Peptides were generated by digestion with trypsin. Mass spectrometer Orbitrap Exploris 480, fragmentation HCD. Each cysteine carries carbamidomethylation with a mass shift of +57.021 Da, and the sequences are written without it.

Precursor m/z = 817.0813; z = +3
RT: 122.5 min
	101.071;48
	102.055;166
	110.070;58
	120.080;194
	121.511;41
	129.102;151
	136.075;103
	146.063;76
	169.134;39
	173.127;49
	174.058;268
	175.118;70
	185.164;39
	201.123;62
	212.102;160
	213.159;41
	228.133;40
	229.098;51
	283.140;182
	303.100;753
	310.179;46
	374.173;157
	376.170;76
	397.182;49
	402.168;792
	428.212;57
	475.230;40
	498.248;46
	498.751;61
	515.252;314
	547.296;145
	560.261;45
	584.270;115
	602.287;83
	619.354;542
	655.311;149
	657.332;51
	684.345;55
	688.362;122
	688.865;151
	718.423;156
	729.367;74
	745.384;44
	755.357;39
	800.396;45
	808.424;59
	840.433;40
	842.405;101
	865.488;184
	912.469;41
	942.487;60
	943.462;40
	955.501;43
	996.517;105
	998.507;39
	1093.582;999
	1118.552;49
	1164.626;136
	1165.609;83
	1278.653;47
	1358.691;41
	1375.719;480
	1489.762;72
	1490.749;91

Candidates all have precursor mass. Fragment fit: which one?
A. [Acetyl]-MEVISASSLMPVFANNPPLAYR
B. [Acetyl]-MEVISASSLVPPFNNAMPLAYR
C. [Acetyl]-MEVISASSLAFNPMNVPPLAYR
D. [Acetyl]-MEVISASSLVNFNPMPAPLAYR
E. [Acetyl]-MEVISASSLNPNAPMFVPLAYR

Option: E; peptide: [Acetyl]-MEVISASSLNPNAPMFVPLAYR.

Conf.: 99%
What each peak is:
ion	m/z
y1 +R	175.118
y5	619.354
y5++	310.179
y6 +V	718.423
y7 +F	865.488
y9 +PM	1093.582
y9++	547.296
y10 +A	1164.626
y11 +N	1278.653
y12 +P	1375.719
y12++	688.362
y13 +N	1489.762
y13++	745.384
b1 +[Acetyl]-M	174.058
b2 +E	303.100
b3 +V	402.168
b4 +I	515.252
b5 +S	602.287
y12-NH3	1358.691
b5-H2O	584.270
b6-H2O	655.311
a1	146.063
a3	374.173
internal IS-CO	173.127
internal VI-CO	185.164
internal IS	201.123
internal NP	212.102
internal VI	213.159
internal LN	228.133
internal PM	229.098
internal PNA	283.140
internal PMF	376.170
internal NPNA	397.182
immonium E	102.055
immonium F	120.080
immonium Y	136.075
y12++ 13C	688.865